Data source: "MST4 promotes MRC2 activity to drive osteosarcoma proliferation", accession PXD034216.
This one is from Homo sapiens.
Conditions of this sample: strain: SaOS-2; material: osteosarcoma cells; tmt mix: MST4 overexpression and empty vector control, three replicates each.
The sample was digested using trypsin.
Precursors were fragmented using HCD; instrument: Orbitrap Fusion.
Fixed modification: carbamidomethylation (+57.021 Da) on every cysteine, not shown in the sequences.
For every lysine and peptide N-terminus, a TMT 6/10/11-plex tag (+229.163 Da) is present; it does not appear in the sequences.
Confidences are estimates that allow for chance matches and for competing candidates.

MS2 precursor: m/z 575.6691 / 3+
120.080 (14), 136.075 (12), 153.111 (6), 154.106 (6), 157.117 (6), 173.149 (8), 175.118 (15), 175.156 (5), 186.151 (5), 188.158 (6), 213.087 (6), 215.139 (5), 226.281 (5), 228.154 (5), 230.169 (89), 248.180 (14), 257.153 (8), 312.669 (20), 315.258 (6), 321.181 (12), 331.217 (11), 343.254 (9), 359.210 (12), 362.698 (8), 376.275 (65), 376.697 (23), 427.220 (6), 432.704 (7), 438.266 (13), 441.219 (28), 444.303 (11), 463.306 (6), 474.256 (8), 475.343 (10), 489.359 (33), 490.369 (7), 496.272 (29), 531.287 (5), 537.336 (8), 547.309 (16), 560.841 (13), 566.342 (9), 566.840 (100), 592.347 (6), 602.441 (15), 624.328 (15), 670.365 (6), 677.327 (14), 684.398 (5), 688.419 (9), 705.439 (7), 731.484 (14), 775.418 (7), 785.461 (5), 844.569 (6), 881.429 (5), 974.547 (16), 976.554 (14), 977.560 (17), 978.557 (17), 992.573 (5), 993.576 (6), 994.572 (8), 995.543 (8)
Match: EHQQELEILK, 0.99
Chemical formula: C71[13C]8H131N17[15N]2O23
Theoretical neutral mass: 1723.9874 Da
Explained intensity: 42%
Backbone bonds with an ion: 9 of 9
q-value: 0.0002
From protein: Golgin subfamily A member 4 (GOLGA4, Q13439)
Residues: 1959-1968
Ions assigned: [(230.169, "intact tag"), (312.669, "b3(2+)"), (331.217, "a1"), (359.210, "b1"), (376.275, "y1"), (376.697, "b4(2+)"), (432.704, "b5-NH3(2+)"), (441.219, "b5(2+)"), (489.359, "y2"), (496.272, "b2"), (602.441, "y3"), (624.328, "b3"), (731.484, "y4"), (844.569, "y5"), (881.429, "b5")]